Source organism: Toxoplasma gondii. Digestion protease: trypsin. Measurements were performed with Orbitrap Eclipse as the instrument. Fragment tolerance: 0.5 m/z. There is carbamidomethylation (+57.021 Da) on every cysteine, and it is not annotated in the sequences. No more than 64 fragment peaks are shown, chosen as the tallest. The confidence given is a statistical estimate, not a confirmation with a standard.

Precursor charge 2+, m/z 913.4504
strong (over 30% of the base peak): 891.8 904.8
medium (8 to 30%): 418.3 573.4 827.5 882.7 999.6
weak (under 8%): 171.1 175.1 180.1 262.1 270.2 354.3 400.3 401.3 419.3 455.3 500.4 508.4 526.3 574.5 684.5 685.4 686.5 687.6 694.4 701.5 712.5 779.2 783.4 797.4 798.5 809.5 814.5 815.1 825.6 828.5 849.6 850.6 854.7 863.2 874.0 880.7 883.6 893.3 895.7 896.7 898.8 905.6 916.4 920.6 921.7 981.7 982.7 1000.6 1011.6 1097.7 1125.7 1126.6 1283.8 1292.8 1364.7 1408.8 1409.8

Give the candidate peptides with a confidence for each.
TPAGQAWDALNPADSRR (very high)

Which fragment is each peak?
175.1 -> y1, 270.2 -> b3, 400.3 -> y3-H2O, 401.3 -> y3-NH3, 418.3 -> y3, 419.3 -> y3 isotope, 455.3 -> b5, 500.4 -> y9++, 526.3 -> b6, 686.5 -> y12++, 694.4 -> b7-H2O, 701.5 -> y6, 712.5 -> b7, 798.5 -> y7-NH3, 814.5 -> y15++, 827.5 -> b8, 828.5 -> b8 isotope, 863.2 -> y16++, 904.8 -> precursor-H2O++, 981.7 -> y9-H2O, 999.6 -> y9, 1000.6 -> y9 isotope, 1011.6 -> b10, 1125.7 -> b11, 1126.6 -> b11 isotope, 1408.8 -> b14, 1409.8 -> b14 isotope

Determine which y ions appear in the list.
y1, y3, y6, y9, y12, y15 and y16.

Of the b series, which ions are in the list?
b3, b5, b6, b7, b8, b10, b11 and b14.

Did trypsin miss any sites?
Total missed: 1 (after R16).

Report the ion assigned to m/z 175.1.
The annotation at m/z 175.1 is y1, which stands for the last residue (R), charge 1+.